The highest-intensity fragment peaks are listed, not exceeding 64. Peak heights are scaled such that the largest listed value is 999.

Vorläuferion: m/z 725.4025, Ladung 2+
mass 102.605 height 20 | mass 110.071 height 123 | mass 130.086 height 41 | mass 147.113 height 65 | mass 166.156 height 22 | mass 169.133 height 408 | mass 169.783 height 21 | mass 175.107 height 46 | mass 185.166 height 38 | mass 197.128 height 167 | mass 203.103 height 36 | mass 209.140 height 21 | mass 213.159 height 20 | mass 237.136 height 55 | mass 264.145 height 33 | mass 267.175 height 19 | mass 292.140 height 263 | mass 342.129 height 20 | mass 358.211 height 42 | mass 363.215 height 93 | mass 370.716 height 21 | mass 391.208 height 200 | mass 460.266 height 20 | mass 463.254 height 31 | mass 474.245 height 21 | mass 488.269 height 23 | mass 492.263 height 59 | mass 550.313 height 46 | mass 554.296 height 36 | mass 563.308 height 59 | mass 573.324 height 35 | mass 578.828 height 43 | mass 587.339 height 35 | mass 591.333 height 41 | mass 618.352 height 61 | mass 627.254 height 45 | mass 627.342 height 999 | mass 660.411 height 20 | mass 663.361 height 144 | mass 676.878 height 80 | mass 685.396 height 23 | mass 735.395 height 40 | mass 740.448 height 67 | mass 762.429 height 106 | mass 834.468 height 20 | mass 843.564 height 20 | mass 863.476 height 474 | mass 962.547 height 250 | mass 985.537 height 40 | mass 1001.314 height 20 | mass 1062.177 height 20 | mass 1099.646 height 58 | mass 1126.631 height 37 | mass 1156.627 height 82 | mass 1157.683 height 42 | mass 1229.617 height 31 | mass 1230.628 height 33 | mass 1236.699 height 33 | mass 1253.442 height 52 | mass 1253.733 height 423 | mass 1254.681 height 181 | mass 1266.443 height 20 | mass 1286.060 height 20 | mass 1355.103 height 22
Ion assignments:
627.34: y11^2
863.48: y7
169.13: a2
292.14: PGH internal
962.55: y8
391.21: VPGH internal
197.13: b2
663.36: y5
110.07: imm H
762.43: y6
1156.63: y10
676.88: y12^2
147.11: y1
237.14: HV internal
550.31: y9^2
130.09: y1-NH3
587.34: b6
488.27: b5
209.14: HV-CO internal
460.27: a5
Interpretation: PVPGHVTVSIC[Carbamidomethyl]RK (confidence 99%)
PTMs: carbamidomethylation on C11; Calculated mass: 1448.7922 Da; Precursor error: -1.2 ppm; Share of listed intensity explained: 63%; Organism: Homo sapiens; Neutral mass: 1448.790 Da; Residues whose order the peaks leave open: S9-R12

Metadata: Sample from Homo sapiens. enzyme=trypsin. Which fragmentation method? HCD.